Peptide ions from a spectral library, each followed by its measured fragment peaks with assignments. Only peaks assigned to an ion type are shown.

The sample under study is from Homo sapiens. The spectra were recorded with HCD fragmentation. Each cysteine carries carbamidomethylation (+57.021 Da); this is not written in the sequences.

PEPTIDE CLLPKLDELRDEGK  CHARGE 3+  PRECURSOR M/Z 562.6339
{129.102, 304} "y(1)-H2O"
{133.043, 69} "a(1)"
{147.112, 35} "y(1)"
{199.180, 159} "internal-LL-CO"
{204.134, 78} "y(2)"
{226.154, 161} "internal-PK"
{227.175, 38} "internal-LL"
{246.126, 598} "a(2)"
{274.121, 405} "b(2)"
{333.178, 43} "y(3)"
{339.236, 66} "internal-LPK"
{359.194, 72} "y(6)++"
{387.205, 82} "b(3)"
{423.721, 45} "y(7)++"
{433.900, 64} "y(11)+++"
{471.596, 33} "y(12)+++"
{537.776, 56} "y(9)++"
{556.632, 36} "precursor-H2O+++"
{556.960, 107} "precursor-NH3+++"
{583.308, 33} "internal-PKLDE"
{586.298, 39} "y(5)-H2O"
{592.807, 35} "y(10)-H2O++"
{601.818, 94} "y(10)++"
{641.340, 108} "y(11)-H2O++"
{650.347, 1000} "y(11)++"
{677.355, 104} "b(11)++"
{697.888, 45} "y(12)-H2O++"
{698.379, 34} "y(12)-NH3++"
{706.887, 361} "y(12)++"
{717.386, 33} "y(6)"
{741.878, 47} "b(12)++"
{770.385, 52} "b(13)++"
{846.420, 43} "y(7)"
{961.457, 79} "y(8)"
{1074.538, 207} "y(9)"
{1202.653, 35} "y(10)"
Chance of being right: 99%